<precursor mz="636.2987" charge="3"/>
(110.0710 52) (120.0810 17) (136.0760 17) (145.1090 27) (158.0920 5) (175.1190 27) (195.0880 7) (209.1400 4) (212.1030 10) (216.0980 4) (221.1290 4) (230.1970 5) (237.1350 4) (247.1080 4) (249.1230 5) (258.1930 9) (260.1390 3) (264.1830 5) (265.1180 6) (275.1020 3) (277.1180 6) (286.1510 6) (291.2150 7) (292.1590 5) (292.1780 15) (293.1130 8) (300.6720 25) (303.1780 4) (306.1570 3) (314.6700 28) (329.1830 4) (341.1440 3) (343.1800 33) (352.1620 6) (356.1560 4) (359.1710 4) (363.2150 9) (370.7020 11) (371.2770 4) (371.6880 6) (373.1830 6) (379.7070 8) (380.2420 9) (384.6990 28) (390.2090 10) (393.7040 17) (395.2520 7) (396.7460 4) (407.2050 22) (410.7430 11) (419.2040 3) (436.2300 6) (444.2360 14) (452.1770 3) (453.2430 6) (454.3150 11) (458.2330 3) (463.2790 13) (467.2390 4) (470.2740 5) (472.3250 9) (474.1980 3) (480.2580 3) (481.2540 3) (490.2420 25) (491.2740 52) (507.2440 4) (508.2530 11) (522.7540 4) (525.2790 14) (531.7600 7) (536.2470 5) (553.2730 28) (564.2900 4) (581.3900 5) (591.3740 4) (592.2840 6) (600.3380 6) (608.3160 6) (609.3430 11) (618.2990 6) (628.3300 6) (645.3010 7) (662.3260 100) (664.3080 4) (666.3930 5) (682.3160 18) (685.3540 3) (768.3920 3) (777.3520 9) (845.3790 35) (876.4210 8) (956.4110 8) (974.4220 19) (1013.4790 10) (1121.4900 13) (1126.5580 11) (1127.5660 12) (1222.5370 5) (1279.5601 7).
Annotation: H immonium = 110.0710; b3 = 491.2740; y6 = 845.3790; b5(2+) = 343.1800; b4(2+) = 314.6700; y4 = 553.2730; b6-18(2+) = 384.6990; y1 = 175.1190; whole tag = 145.1090; y7 = 974.4220; y5 = 682.3160; Y immonium = 136.0760; F immonium = 120.0810; b6(2+) = 393.7040; b1 = 292.1780; y8 = 1121.4900; a3 = 463.2790; y3 = 390.2090; b2 = 363.2150; y7-18 = 956.4110; internal EY = 293.1130; b8(2+) = 531.7600; y10 = 1279.5601; internal HG = 195.0880; internal EY-28 = 265.1180; y3-17 = 373.1830; a4 = 600.3380; b4 = 628.3300; internal FE = 277.1180; y2-17 = 286.1510; y1-17 = 158.0920; a1 = 264.1830; y9 = 1222.5370; internal TF = 249.1230; y4-17 = 536.2470; internal SQ = 216.0980; b8-18(2+) = 522.7540; y5-18 = 664.3080; b7(2+) = 467.2390; internal TF-28 = 221.1290; y2 = 303.1780; b7-18(2+) = 458.2330; internal EY-18 = 275.1020; b5 = 685.3540; b4-17(2+) = 306.1570; b6-18 = 768.3920
Possible sequences:
1. [iTRAQ4plex]-FAQHGTFEYEYSQR 99%
Modified residues: an iTRAQ 4-plex tag on the N-terminus
Elemental formula: C84[13C]3H119N22[15N]O26
Matched intensity: 54%
Cleavages seen: 13 of 13
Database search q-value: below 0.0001
Source protein: Splicing factor, proline- and glutamine-rich (Sfpq, Q8VIJ6)
Species: Mus musculus
Order taken from the database: none

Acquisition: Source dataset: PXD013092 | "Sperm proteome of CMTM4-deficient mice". Organism of origin: Mus musculus. Experimental condition: material: sperm; itraq mix: Cmtm4 knockout and wild type. Enzyme: trypsin. Analysis was carried out on Q Exactive.